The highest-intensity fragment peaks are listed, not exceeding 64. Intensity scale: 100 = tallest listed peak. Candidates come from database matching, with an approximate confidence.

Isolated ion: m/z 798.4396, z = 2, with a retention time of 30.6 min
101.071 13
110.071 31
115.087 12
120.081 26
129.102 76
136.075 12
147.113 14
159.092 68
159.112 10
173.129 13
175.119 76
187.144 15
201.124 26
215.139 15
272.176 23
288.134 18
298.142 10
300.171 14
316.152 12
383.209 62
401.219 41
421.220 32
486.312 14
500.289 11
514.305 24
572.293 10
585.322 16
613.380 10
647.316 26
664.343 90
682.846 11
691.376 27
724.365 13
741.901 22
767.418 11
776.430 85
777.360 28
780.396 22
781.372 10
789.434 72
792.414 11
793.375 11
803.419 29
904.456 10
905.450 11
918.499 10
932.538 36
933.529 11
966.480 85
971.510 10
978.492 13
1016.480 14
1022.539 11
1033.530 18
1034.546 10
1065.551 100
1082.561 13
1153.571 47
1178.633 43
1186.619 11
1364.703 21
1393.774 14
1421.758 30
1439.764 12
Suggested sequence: ITWIVYRPGYATR (firm)
Precursor error: +1.7 ppm
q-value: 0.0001
Neutral mass: 1594.865 Da
Labelled peaks:
| m/z | ion |
|---|---|
| 175.119 | y1 +R |
| 664.343 | y6 |
| 1082.561 | y9 +VYR |
| 691.376 | y11++ +WI |
| 741.901 | y12++ +T |
| 215.139 | b2 +IT |
| 401.219 | b3 +W |
| 514.305 | b4 +I |
| 613.380 | b5 +V |
| 776.430 | b6 +Y |
| 932.538 | b7 +R |
| 1421.758 | b12 |
| 647.316 | y6-NH3 |
| 803.419 | y7-NH3 |
| 966.480 | y8-NH3 |
| 1065.551 | y9-NH3 |
| 1178.633 | y10-NH3 |
| 1364.703 | y11-NH3 |
| 383.209 | b3-H2O |
| 187.144 | a2 |
| 486.312 | a4 |
| 1393.774 | a12 |
| 789.434 | p-H2O++ |
| 272.176 | internal-WI-CO |
| 288.134 | internal-TW |
| 300.171 | internal-WI |
| 500.289 | internal-TWIV |
| 136.075 | imm(Y) |
| 159.092 | imm(W) |

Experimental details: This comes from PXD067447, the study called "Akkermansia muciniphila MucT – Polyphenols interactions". The sample derives from Akkermansia muciniphila ATCC BAA-835. Recorded for this sample: strain: MucT (ATCC BAA-835); material: cells; medium: basal medium; treatment: vehicle control; time: 12 h. The peptides come from proteins digested with trypsin. Fragment spectra were generated by HCD and measured on Orbitrap Exploris 480.